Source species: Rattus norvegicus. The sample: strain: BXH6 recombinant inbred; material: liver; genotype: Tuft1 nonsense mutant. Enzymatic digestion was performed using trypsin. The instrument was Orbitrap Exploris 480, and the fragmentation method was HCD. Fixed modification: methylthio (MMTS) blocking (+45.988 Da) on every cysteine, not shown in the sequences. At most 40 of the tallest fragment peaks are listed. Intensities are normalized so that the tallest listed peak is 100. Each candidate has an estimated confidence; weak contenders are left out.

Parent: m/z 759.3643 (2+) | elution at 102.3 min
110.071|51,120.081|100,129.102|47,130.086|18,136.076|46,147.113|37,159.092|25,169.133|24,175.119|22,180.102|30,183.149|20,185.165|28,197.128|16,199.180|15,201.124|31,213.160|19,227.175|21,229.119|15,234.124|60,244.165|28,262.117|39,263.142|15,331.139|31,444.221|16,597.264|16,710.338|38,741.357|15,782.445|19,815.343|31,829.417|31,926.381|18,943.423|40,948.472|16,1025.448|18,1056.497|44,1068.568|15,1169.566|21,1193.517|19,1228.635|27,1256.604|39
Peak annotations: 120.08 immonium F; 129.10 y1-18; 130.09 y1-17; 136.08 immonium Y; 147.11 y1; 199.18 int LL-28; 201.12 int SL; 227.18 int LL; 229.12 int DL; 234.12 a2; 262.12 b2; 331.14 b3-18; 444.22 b4-18; 815.34 y6; 926.38 y7-17; 1056.50 y8; 1169.57 y9; 1256.60 y10
Candidate: NFSLLQYQCDLK
ID confidence: 90%
Runners-up: n/a
Precursor error: +5.7 ppm; Cleavages seen: 5 of 11; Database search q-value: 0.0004; Measured neutral mass: 1516.714 Da; Order not fixed by the main ion series: N1-F2, L5-Q6, Y7-L11